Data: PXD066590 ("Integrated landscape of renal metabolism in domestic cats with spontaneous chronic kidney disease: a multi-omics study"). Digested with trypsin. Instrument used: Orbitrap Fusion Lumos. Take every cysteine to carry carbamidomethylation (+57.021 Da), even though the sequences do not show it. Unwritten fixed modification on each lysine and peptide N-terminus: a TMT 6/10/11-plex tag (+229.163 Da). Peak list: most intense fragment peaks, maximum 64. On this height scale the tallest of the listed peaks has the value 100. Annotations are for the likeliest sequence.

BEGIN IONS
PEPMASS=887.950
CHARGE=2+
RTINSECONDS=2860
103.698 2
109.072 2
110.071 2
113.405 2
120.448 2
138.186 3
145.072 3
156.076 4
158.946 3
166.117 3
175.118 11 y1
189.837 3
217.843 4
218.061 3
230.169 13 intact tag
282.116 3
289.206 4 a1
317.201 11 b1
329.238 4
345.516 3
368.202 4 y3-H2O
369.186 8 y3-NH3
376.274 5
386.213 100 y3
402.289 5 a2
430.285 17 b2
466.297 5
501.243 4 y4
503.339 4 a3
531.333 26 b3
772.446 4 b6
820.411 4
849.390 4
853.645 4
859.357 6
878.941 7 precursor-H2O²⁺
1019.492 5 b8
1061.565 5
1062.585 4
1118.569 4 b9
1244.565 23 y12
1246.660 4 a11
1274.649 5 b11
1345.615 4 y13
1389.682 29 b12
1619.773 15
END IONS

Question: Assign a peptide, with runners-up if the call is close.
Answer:
1) SLTPGSSCVGVDPNR (prob. 99%)

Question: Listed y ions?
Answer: y1, y3, y4, y12 and y13.

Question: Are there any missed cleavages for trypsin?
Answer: No missed sites.

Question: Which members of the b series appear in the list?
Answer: b1, b2, b3, b6, b8, b9, b11 and b12.

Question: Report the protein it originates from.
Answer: Carboxypeptidase A1 (CPA1, A0ABI7WM76), residues 248 to 262.